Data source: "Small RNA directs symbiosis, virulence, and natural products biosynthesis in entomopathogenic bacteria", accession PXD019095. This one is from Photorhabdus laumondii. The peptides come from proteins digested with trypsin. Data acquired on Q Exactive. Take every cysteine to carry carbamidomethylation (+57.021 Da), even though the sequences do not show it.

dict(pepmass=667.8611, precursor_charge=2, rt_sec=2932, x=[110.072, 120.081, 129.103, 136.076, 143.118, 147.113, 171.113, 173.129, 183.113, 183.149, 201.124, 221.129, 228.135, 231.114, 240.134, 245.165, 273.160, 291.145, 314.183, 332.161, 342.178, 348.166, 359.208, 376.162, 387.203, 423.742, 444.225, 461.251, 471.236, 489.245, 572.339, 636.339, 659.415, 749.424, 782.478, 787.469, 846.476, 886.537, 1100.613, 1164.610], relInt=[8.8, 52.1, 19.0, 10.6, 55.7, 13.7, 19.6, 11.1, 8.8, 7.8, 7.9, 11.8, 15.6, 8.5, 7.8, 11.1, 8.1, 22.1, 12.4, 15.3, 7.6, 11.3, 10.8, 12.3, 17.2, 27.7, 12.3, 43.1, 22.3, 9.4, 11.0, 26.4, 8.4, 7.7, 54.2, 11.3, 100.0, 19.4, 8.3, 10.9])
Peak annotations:
147.113: y1 +K
636.339: y6
749.424: y7 +I
846.476: y8 +P
423.742: y8^2+
1164.610: y12
171.113: b2 +GL
228.135: b3 +G
342.178: b5 +GG
489.245: b6 +F
129.103: y1-18
572.339: y6-64
782.478: y8-64
1100.613: y12-64
471.236: b6-18
143.118: a2
314.183: a5
461.251: a6
332.161: internal AM[Oxidation]L
120.081: imm(F)
Peptide call: GLGGGFPIGAM[Oxidation]LTK
Estimated confidence: 0.99
Modified residues: oxidation on M11
Formula: C60H99N15O17S
Calculated monoisotopic mass: 1333.7064 Da
Precursor error: +0.9 ppm
Neutral mass: 1333.708 Da
Residues the ladder does not order: G1-L2, G9-T13